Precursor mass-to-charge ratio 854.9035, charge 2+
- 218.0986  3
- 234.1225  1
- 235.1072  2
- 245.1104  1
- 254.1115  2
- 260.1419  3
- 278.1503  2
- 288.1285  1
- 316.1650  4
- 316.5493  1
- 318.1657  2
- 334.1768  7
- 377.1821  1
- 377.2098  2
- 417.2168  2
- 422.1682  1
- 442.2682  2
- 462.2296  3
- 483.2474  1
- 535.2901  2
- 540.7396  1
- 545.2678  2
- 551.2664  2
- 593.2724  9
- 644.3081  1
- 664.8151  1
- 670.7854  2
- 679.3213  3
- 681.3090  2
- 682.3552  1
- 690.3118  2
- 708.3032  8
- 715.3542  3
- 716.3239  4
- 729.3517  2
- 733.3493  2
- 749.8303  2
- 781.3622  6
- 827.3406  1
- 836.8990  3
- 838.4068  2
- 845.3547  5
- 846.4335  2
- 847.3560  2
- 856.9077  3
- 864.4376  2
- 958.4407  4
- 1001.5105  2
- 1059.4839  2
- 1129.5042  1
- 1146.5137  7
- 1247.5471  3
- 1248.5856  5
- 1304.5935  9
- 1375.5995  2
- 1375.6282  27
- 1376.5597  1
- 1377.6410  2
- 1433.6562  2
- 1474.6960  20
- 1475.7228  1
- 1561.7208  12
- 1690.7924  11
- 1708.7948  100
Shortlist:
- FSVAGTSTLHDWEMK | 0.99
Chemical formula: C76H113N19O24S
Calculated mass: 1707.7927 Da
Error: -0.1 ppm
Share of listed intensity explained: 78%
Bonds covered: 12 of 14
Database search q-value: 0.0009
Observed mass: 1707.792 Da
Peptide ends: one end was not made by the enzyme
Annotated peaks: b2 at 235.1072; y2-H2O at 260.1419; y2 at 278.1503; b3-H2O at 316.1650; b3 at 334.1768; b5 at 462.2296; b6-H2O at 545.2678; y4 at 593.2724; y12-H2O²⁺ at 679.3213; y5 at 708.3032; b13²⁺ at 716.3239; y13-NH3²⁺ at 729.3517; b8-H2O at 733.3493; y14²⁺ at 781.3622; y6-H2O at 827.3406; y6 at 845.3547; b9-H2O at 846.4335; b9 at 864.4376; y7 at 958.4407; b10 at 1001.5105; y8 at 1059.4839; y9-NH3 at 1129.5042; y9 at 1146.5137; y10 at 1247.5471; y11 at 1304.5935; y12 at 1375.6282; y13 at 1474.6960; y14 at 1561.7208; precursor at 1708.7948

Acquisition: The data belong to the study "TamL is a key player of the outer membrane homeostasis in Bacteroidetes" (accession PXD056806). Taxonomy: Flavobacterium johnsoniae. Experimental condition: medium: CYE medium. Proteins were subjected to digestion with trypsin. The measurements were made on timsTOF Pro.